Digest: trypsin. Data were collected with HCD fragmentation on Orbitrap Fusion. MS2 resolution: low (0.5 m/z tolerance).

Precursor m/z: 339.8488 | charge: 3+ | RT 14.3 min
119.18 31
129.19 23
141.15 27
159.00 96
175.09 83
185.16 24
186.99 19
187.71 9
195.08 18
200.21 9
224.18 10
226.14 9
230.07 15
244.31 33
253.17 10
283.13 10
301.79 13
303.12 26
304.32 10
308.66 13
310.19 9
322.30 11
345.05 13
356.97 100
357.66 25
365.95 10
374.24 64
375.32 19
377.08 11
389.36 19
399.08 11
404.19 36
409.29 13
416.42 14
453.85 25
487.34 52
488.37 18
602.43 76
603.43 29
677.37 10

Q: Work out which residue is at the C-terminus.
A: Arginine, i.e. R.

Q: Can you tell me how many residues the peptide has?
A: It contains 9 residues.

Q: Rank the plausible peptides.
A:
#1 DATQDLAKR (99%)

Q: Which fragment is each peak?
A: 175.09 y1 +R, 303.12 y2 +K, 374.24 y3 +A, 187.71 y3²⁺, 487.34 y4 +L, 244.31 y4²⁺, 602.43 y5 +D, 365.95 y6²⁺ +Q, 416.42 y7²⁺ +T, 186.99 b2 +DA, 159.00 a2, 301.79 y5²⁺ or y8³⁺, 375.32 y3 13C, 488.37 y4 13C, 603.43 y5 13C

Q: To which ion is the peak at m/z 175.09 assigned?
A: m/z 175.09 corresponds to y1, i.e. the last residue (R), charge 1+.

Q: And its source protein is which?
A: ATP synthase epsilon chain (atpC, A0A1S1P610), residues 106 to 114.

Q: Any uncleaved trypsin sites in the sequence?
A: The count is 1, after K8.